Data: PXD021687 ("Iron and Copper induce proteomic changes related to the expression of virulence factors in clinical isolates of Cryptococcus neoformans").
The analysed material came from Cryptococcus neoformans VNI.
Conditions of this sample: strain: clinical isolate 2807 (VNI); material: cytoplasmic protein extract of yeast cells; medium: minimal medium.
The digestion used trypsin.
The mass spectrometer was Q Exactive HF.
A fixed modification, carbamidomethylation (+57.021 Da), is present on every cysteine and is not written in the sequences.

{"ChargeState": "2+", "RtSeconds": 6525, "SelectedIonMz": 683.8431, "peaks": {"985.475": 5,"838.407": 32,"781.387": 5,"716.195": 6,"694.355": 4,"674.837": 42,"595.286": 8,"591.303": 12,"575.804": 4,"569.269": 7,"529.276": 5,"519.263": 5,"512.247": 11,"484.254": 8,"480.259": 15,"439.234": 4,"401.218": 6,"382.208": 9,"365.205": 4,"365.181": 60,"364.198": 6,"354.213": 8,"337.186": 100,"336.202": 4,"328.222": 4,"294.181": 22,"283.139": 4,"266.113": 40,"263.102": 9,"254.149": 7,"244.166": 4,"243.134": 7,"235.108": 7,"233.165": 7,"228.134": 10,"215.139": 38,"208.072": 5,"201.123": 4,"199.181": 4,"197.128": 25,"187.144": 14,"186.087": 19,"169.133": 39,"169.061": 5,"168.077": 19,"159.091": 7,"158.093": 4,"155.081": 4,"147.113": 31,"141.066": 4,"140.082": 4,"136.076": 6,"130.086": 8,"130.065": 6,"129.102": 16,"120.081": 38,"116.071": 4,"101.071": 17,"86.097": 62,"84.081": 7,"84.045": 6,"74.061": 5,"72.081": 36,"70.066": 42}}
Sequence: QGPVFGSVDWFK (99%)
PTMs: none; Elemental formula: C66H91N15O17; Calculated monoisotopic mass: 1365.6717 Da; Precursor mass error: -0.1 ppm; Bonds covered: 10 of 11; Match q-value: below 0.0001; Protein: Lectin, mannose-binding 2 (CNAG_04111, J9VQU8); Organism: Cryptococcus neoformans; Observed mass: 1365.672 Da; Residues whose order the peaks leave open: Q1-G2
Fragment ions: 70.066 = imm P | 72.081 = imm V | 84.045 = imm Q-NH3 | 84.081 = imm K-NH3 | 101.071 = a(1) | 120.081 = imm F | 129.102 = y(1)-H2O | 130.086 = y(1)-NH3 | 147.113 = y(1) | 155.081 = int(GP) | 158.093 = a(2) | 159.091 = imm W | 168.077 = b(2)-H2O | 169.061 = b(2)-NH3 | 169.133 = int(PV-CO) | 186.087 = b(2) | 197.128 = int(PV) | 254.149 = int(GPV) | 266.113 = b(3)-NH3 | 283.139 = b(3) | 294.181 = y(2) | 354.213 = a(4) | 364.198 = b(4)-H2O | 365.181 = b(4)-NH3 | 382.208 = b(4) | 401.218 = int(GPVF) | 480.259 = y(3) | 512.247 = b(5)-NH3 | 529.276 = b(5) | 569.269 = b(6)-NH3 | 591.303 = y(10)++ | 595.286 = y(4) | 674.837 = precursor-H2O++ | 694.355 = y(5) | 781.387 = y(6) | 838.407 = y(7) | 985.475 = y(8)